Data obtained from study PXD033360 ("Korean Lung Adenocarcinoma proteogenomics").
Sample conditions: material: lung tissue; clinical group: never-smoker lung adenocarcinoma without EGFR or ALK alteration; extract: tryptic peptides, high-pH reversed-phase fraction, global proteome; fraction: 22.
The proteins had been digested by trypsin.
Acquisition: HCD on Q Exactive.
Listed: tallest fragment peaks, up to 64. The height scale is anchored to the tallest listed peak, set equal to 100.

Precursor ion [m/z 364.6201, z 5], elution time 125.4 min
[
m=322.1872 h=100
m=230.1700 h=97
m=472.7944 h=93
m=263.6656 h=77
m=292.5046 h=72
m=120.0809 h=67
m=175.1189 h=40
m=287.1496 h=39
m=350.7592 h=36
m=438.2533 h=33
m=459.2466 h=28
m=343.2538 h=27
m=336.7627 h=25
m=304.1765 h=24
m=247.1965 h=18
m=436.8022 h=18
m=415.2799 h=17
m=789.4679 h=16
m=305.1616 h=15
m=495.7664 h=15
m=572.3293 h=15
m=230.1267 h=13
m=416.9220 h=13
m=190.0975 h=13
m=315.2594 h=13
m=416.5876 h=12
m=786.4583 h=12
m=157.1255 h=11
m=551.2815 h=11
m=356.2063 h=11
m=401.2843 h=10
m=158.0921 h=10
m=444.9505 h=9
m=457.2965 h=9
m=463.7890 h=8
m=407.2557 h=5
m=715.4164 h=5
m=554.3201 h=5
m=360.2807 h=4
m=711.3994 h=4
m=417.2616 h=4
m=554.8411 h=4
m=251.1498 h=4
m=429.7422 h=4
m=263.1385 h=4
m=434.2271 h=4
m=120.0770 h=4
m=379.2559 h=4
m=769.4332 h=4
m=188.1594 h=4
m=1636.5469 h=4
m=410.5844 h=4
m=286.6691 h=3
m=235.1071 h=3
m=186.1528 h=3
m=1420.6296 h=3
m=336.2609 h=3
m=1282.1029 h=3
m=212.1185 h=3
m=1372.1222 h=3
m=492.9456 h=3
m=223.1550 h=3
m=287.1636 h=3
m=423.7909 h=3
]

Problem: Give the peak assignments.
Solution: F immonium at 120.0809; y1-NH3 at 158.0921; y1 at 175.1189; int(LH-CO) at 223.1550; y3 2+ at 230.1267; intact tag at 230.1700; int(LH) at 251.1498; y4 2+ at 286.6691; y6 3+ at 292.5046; y2-H2O at 304.1765; y2-NH3 at 305.1616; a1 at 315.2594; y2 at 322.1872; b1 at 343.2538; b2 2+ at 350.7592; y5-NH3 2+ at 356.2063; b3 2+ at 415.2799; b6 3+ at 416.5876; b6 3+ iso1 at 416.9220; int(FRL) at 417.2616; y6-NH3 2+ at 429.7422; y6 2+ at 438.2533; y3 at 459.2466; b4-H2O 2+ at 463.7890; b4 2+ at 472.7944; y9 3+ at 492.9456; y7 2+ at 495.7664; y8-H2O 2+ at 551.2815; y4-H2O at 554.3201; y4 at 572.3293; y5-NH3 at 711.3994

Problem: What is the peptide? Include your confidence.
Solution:
#1 (tmt)-LK(tmt)EDFRLHFR [firm]

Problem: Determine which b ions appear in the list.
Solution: b1, b2, b3, b4 and b6.

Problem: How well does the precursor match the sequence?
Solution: We calculate m/z 364.6207, so the error is -1.6 ppm.